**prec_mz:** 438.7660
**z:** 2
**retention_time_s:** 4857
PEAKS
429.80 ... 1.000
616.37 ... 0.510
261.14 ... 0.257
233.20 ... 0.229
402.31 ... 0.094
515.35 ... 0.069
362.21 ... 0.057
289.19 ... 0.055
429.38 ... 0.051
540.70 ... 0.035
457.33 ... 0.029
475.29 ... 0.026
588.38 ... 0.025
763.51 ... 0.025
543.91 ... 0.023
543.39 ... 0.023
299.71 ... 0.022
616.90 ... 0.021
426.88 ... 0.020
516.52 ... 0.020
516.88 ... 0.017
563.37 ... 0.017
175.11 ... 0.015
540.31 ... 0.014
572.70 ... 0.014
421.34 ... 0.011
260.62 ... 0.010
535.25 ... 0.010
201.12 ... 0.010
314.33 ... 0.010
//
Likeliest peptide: LFTLLNR, probability 99%
Precursor mass error: -6.2 ppm
Matched intensity: 89%
Bond coverage: 6 of 6
Source protein: Importin N-terminal domain-containing protein (AB1Y20_006547, A0AB34J0Z6)
Species: Prymnesium parvum
Neutral mass: 875.517 Da
Stretches of unproven order: none
Peak assignments: 175.11 y1, 233.20 a2, 261.14 b2, 289.19 y2, 299.71 y5-H2O²⁺, 362.21 b3, 402.31 y3, 429.80 prec-H2O²⁺, 457.33 b4-H2O, 475.29 b4, 515.35 y4, 516.52 y4 isotope, 588.38 b5, 616.37 y5, 763.51 y6

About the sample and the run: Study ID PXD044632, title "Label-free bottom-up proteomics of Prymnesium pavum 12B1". The sample originates from Prymnesium parvum. Proteins were cut into peptides with trypsin. Mass spectrometer Orbitrap Fusion, fragmentation CID. Fragments were measured at unit resolution, so match them within 0.5 m/z.